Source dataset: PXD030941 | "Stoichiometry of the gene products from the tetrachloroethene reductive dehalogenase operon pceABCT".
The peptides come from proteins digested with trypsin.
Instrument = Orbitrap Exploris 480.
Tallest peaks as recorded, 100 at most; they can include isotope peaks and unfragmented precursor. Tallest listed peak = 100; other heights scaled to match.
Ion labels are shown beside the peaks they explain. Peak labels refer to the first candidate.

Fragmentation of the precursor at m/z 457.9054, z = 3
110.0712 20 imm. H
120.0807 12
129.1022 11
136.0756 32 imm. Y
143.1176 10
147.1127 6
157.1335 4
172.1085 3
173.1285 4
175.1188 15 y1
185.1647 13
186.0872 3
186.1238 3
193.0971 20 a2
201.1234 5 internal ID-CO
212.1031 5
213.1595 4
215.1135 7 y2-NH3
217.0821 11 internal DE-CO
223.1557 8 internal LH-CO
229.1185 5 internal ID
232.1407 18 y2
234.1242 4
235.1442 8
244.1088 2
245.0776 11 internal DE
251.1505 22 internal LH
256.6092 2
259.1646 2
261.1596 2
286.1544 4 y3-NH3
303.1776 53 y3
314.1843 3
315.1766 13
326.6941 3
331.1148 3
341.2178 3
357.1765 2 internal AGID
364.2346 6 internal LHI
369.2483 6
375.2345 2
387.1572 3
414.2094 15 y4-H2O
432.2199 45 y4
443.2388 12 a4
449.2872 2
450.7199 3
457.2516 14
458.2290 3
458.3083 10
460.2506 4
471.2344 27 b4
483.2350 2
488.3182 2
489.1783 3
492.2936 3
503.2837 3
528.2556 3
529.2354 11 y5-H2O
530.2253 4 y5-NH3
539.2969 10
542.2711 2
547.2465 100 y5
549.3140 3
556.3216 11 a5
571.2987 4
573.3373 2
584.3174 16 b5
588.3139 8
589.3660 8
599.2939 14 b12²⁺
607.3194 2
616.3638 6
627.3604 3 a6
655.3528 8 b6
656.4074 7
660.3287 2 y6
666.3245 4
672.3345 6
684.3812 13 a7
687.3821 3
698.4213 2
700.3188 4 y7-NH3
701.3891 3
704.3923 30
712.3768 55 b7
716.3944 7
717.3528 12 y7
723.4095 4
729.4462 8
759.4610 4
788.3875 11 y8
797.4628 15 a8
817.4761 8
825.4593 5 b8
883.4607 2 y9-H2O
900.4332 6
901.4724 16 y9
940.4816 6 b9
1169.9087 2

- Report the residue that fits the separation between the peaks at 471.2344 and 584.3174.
  Observed 113.0830, residue mass 113.0841, matched to leucine or isoleucine (L/I).

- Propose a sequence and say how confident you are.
  GYLHIAGIDEAGR, high

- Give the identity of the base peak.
  Peak m/z 547.2465 -> y5: the last 5 residues (DEAGR), charge 1+.